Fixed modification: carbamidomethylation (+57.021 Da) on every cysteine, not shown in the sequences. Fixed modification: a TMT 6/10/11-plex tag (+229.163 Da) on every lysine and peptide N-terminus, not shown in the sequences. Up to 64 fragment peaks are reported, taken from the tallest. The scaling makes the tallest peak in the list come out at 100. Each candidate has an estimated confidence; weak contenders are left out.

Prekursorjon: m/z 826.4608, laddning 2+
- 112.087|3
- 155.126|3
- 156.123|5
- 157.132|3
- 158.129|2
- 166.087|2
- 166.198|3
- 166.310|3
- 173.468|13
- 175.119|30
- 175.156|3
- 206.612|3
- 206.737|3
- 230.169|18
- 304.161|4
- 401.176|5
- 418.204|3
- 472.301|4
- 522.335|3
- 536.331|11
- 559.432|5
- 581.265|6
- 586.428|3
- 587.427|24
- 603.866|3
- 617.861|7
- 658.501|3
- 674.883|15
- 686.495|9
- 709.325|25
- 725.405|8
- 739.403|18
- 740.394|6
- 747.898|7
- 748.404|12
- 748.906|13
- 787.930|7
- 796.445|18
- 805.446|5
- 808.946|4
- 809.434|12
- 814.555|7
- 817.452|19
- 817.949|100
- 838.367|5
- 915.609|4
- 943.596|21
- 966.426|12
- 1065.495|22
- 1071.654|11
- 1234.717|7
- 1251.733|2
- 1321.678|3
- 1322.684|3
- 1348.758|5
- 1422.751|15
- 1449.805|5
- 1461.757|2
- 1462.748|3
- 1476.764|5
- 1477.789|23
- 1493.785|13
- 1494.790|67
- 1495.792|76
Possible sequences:
1. KVQEQYNER [99%]
PTMs: only the fixed ones
Molecular formula: C66[13C]8H120N18[15N]2O22
Theoretical neutral mass: 1650.9095 Da
Mass error: -1.5 ppm
Matched intensity: 56%
Bond coverage: 8 of 8
From protein: homogentisate 1,2-dioxygenase (CTHT_0044520, G0S946)
Species: Chaetomium thermophilum
Residues the ladder does not order: none
Peak annotations:
175.119  y1 +R
304.161  y2 +E
418.204  y3 +N
581.265  y4 +Y
709.325  y5 +Q
838.367  y6 +E
966.426  y7 +Q
1065.495  y8 +V
587.427  b1 +K
686.495  b2 +V
814.555  b3 +Q
943.596  b4 +E
472.301  b4^2
1071.654  b5 +Q
536.331  b5^2
1234.717  b6 +Y
617.861  b6^2
1348.758  b7 +N
674.883  b7^2
1477.789  b8 +E
739.403  b8^2
401.176  y3-NH3
559.432  a1
658.501  a2
1449.805  a8
817.452  parent-H2O^2
817.949  parent-NH3^2
112.087  immonium R-NH3
230.169  cleaved tag

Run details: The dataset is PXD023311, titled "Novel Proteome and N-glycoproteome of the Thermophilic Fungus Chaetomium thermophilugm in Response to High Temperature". The sample analysed here came from Thermochaetoides thermophila. Conditions of this sample: strain: CGMCC 3.17990; material: mycelium; medium: CCM medium; time: 3 days growth; temperature: 30, 50 and 55 °C mixed in one TMT set; fraction: 16. The enzyme used for digestion was trypsin. The fragmentation method was HCD, and the measurements were made on Q Exactive Plus.